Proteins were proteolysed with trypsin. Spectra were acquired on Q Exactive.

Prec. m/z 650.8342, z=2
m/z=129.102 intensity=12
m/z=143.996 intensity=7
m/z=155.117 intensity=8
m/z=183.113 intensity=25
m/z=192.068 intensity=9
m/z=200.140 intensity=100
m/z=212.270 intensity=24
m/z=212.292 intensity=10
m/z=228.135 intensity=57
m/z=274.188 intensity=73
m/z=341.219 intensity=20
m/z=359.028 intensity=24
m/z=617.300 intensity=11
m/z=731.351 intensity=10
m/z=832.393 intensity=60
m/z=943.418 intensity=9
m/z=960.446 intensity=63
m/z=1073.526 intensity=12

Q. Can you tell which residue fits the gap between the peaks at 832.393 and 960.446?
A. The gap equals 128.053 and corresponds to glutamine (Q), which has a residue mass of 128.059.

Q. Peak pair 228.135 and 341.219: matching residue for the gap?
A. With a residue mass of 113.084, leucine or isoleucine (L/I) matches the gap of 113.084.

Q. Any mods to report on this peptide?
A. No modification to report.

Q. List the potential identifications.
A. NLLQTNGNGDVR [almost certain]

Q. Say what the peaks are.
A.
200.14	a2+
274.19	y2+
960.45	y9+
832.39	y8+
228.14	b2+
341.22	b3+
1073.53	y10+
617.30	y6+
731.35	y7+
943.42	y9-NH3+

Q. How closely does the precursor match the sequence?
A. m/z (calc) = 650.8338; error = +0.6 ppm.

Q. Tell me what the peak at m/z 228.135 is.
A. The ion b2+ gives the peak at m/z 228.135; it corresponds to the first 2 residues (NL), charge 1+.

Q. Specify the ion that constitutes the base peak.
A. What appears at m/z 200.140 is a2+, namely the first 2 residues (NL), charge 1+, minus CO.

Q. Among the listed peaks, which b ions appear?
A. b2 and b3.